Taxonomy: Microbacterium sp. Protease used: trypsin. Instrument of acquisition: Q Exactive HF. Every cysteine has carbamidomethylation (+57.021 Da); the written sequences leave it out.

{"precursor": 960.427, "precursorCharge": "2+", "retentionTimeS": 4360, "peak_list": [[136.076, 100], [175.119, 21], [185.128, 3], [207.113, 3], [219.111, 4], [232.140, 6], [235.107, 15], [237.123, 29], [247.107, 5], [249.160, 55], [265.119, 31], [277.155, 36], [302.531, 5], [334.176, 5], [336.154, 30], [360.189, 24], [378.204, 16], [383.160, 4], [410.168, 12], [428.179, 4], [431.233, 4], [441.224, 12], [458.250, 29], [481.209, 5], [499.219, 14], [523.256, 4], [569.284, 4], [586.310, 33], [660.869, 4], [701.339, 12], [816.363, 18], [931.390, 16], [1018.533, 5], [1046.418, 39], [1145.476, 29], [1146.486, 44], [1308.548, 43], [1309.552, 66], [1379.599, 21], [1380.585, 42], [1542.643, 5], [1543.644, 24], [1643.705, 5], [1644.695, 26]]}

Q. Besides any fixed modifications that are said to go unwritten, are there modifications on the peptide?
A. No reportable modification.

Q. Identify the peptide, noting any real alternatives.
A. IYTYAYVDDDDQPWR (confidence 99%)

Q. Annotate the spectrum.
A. 175.119 is y(1)+; 458.250 is y(3)+; 586.310 is y(4)+; 701.339 is y(5)+; 816.363 is y(6)+; 931.390 is y(7)+; 1046.418 is y(8)+; 1145.476 is y(9)+; 1308.548 is y(10)+; 1379.599 is y(11)+; 1542.643 is y(12)+; 1643.705 is y(13)+; 277.155 is b(2)+; 378.204 is b(3)+; 441.224 is y(3)-NH3+; 569.284 is y(4)-NH3+; 360.189 is b(3)-H2O+; 523.256 is b(4)-H2O+; 249.160 is a(2)+; 207.113 is int(YA-CO); 235.107 is int(YA); 237.123 is int(YT-CO); 247.107 is int(YT-H2O); 265.119 is int(YT); 334.176 is int(AYV); 336.154 is int(TYA); 410.168 is int(YTY-H2O); 428.179 is int(YTY); 499.219 is int(YTYA); 136.076 is Y immonium; 1309.552 is y(10)+ isotope